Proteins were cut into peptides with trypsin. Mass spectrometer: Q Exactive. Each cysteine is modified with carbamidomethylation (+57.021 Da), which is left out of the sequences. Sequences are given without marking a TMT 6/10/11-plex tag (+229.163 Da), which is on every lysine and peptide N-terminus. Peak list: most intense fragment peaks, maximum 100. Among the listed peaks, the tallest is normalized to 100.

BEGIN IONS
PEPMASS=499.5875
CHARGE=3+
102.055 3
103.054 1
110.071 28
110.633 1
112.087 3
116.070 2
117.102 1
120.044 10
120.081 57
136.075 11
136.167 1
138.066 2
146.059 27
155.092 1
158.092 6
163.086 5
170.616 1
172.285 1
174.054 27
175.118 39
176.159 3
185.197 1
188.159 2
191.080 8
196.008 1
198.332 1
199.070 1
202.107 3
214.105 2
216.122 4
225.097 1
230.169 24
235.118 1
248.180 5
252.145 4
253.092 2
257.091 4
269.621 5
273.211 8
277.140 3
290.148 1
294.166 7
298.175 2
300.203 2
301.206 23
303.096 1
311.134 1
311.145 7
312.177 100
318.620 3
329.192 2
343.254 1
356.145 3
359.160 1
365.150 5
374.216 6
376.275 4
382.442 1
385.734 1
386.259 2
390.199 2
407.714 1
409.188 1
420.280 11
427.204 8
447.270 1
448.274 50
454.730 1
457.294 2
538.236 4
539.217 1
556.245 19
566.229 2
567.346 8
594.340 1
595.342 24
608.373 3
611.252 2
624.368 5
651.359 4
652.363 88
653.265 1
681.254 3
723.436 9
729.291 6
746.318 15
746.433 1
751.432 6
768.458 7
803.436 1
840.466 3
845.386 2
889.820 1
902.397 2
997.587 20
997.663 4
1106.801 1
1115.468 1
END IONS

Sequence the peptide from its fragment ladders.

The precursor sits at m/z 499.5875 with charge 3+, so the neutral mass is 1495.741 Da.

y series, C-terminal end first, starting from the mass of water plus a proton (19.018):
y1 175.118: +156.100 = R
y2 312.177: +137.059 = H
y3 427.204: +115.027 = D
y4 556.245: +129.041 = E
y5 746.318: +190.073 = W(+3.99)
y6 845.386: +99.068 = V
Step from the final y ion to the whole peptide (MH+): 651.36 = a gap, not read here

b series, read from the N-terminus, starting from a proton (1.007):
b1 301.206: +300.199 = A with the terminal +229.16
b2 448.274: +147.068 = F
b3 595.342: +147.068 = F
b4 652.363: +57.021 = G
b5 751.432: +99.069 = V

The matching sequence is AFFGVW(kyn)EDHR, which has a calculated mass of 1495.741 Da.

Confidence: fairly high
Peak identities:
102.06 imm. E
110.07 imm. H
112.09 imm. R-NH3
120.08 imm. F
158.09 y1-NH3
175.12 y1
214.11 y3²⁺
225.10 DH-CO internal
230.17 whole tag
253.09 DH internal
269.62 y4-H2O²⁺
273.21 a1
290.15 VW(kyn) internal
294.17 y2-H2O
301.21 b1
312.18 y2
365.15 y5-NH3²⁺
409.19 y3-H2O
420.28 a2
427.20 y3
448.27 b2
538.24 y4-H2O
539.22 y4-NH3
556.25 y4
567.35 a3
595.34 b3
624.37 a4
652.36 b4
723.44 a5
729.29 y5-NH3
746.32 y5
751.43 b5
845.39 y6